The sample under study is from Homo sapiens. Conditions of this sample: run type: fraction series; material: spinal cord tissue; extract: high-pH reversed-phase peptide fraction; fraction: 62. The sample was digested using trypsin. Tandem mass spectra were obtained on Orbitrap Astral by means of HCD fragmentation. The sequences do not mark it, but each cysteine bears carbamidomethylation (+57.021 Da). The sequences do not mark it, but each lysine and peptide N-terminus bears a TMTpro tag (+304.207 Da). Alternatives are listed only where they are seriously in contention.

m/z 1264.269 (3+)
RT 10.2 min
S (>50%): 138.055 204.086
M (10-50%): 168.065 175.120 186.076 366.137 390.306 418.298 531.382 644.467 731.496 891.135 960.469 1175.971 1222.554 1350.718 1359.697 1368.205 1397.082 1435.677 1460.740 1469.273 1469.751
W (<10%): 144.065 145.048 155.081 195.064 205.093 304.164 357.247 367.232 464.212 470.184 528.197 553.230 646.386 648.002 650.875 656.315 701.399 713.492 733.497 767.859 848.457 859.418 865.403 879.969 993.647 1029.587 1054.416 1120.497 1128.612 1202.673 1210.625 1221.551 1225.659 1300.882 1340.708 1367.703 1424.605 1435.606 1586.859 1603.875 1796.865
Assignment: IIISPEEN(+1054.37)VTLTCTAENQLER isolated at M+2
Match confidence: 90%
PTMs: an N-glycan of composition HexNAc2Hex4 on N8
Calculated mass: 3787.7880 Da
Matched intensity: 65%
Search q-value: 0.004
Protein match: CD166 antigen (ALCAM, Q13740)
Taxon: Homo sapiens
Neutral mass: 3789.785 Da (M+2 peak)
Peak annotations: oxonium HexNAc fragment (138.055), oxonium HexNAc fragment (144.065), oxonium HexNAc-2H2O (168.065), y1 (175.120), oxonium HexNAc-H2O (186.076), oxonium HexNAc (204.086), y2 (304.164), oxonium HexHexNAc (366.137), a1 (390.306), b1 (418.298), internal PEEN (470.184), oxonium Hex2HexNAc (528.197), b2 (531.382), b3 (644.467), b4-H2O (713.492), b4 (731.496), y7 (859.418), y8 (960.469), y9 (1120.497), y10 (1221.551), y10 13C (1222.554), Y0²⁺ (1367.703), Y0²⁺ 13C (1368.205), y12 (1435.677), Y1²⁺ (1469.273)